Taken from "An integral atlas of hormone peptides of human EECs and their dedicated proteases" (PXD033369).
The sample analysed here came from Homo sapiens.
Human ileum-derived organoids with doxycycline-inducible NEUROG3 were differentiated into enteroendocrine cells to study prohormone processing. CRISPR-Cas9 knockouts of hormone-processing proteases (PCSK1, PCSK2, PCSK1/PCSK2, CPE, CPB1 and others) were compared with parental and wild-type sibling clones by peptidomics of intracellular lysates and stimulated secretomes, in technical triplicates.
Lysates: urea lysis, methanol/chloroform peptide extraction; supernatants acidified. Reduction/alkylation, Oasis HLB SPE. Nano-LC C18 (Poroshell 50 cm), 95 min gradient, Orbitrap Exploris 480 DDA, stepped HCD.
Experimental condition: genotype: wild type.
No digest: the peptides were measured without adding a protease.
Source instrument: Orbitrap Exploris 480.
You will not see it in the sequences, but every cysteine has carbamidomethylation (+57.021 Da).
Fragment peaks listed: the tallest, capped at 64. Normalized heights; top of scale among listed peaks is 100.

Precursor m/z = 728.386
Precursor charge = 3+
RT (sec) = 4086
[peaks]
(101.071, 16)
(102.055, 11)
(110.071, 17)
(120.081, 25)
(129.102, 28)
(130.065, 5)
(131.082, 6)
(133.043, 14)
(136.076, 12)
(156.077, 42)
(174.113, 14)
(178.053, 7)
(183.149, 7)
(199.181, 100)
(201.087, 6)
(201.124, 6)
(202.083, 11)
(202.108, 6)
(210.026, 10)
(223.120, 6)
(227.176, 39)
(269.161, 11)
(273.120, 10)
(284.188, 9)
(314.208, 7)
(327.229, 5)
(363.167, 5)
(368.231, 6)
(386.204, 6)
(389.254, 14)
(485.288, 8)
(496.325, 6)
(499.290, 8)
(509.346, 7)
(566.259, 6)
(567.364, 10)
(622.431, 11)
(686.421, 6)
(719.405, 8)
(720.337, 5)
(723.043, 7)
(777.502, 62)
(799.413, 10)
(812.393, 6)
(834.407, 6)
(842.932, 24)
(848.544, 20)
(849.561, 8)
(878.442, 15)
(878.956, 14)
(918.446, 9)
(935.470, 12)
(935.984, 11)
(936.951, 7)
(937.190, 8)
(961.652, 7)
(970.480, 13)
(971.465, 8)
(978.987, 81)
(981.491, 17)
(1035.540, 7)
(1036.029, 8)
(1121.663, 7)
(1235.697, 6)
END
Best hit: IISNASCTTNCLAPLAKVIH
Est. probability: 99%
Close rivals: nothing close
Modifications: only the fixed ones | Formula: C93H159N27O29S2 | Theoretical neutral mass: 2182.1238 Da | Intensity explained: 66% | Bond coverage: 16 of 19 | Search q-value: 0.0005 | Protein match: Glyceraldehyde-3-phosphate dehydrogenase (GAPDH, P04406) | Protein's organism: Homo sapiens | Precursor neutral mass: 2182.136 Da
Fragment annotation: y1 at 156.077; y2 at 269.161; y3 at 368.231; y4 at 496.325; y5 at 567.364; y5^2+ at 284.188; y7 at 777.502; y7^2+ at 389.254; y8 at 848.544; y10 at 1121.663; y11 at 1235.697; y13^2+ at 719.405; y14^2+ at 799.413; y15^2+ at 842.932; y16^2+ at 878.442; y17^2+ at 935.470; y18^2+ at 978.987; y19^2+ at 1035.540; b2 at 227.176; b3 at 314.208; b5 at 499.290; y18-17^2+ at 970.480; a2 at 199.181; internal IS at 201.124; internal SN at 202.083; internal SNA at 273.120; internal ISNA at 386.204; internal PLAKV at 509.346; internal PLAKVI at 622.431; immonium H at 110.071; immonium C(cam) at 133.043